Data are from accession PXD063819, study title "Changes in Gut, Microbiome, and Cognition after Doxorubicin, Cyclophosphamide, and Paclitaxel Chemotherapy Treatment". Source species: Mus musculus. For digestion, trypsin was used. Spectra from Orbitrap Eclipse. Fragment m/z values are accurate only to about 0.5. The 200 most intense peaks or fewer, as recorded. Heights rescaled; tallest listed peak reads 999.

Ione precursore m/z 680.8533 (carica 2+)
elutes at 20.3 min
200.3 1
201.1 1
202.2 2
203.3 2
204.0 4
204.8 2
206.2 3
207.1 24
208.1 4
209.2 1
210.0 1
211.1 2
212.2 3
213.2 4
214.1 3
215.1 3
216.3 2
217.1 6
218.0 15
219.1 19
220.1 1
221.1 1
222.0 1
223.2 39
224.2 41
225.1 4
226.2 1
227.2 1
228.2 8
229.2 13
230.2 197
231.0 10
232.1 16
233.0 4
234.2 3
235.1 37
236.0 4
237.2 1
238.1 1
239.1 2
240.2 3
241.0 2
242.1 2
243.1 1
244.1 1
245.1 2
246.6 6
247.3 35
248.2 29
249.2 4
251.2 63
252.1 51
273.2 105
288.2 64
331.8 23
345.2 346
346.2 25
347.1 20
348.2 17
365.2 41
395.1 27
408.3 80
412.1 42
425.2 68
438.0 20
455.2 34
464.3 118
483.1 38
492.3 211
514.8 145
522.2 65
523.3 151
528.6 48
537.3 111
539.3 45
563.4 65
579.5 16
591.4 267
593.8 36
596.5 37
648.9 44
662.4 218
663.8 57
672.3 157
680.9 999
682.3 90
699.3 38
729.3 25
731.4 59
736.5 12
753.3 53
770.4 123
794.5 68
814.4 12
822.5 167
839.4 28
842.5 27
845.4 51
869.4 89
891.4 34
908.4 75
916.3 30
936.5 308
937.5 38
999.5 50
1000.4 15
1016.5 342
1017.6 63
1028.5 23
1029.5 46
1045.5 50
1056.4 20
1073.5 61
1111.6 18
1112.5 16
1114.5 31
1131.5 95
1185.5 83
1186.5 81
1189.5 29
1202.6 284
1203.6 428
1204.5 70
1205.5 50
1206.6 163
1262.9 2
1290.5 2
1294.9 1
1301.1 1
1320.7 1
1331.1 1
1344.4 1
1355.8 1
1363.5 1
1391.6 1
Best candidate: [TMT6plex]-DFVAC[Carbamidomethyl]NHLR - 0.99
Modified residues: a TMT 6/10/11-plex tag on the N-terminus and carbamidomethylation on C5
Molecular formula: C56[13C]4H94N17[15N]O16S
Monoisotopic mass: 1359.6920 Da
Error: +0.0 ppm
Bond coverage: 8 of 8
Protein's organism: Mus musculus
Fragment matches: y2 (288.2); b1 (345.2); y3-NH3 (408.3); y3 (425.2); a2 (464.3); b2 (492.3); b7 2+ (537.3); y4 (539.3); a3 (563.4); b3 (591.4); b8 2+ (593.8); b4 (662.4); y5 (699.3); y6-NH3 (753.3); y6 (770.4); b5 (822.5); y7 (869.4); b6 (936.5); b6 isotope (937.5); y8-NH3 (999.5); y8-NH3 isotope (1000.4); y8 (1016.5); y8 isotope (1017.6); a7 (1045.5); b7 (1073.5)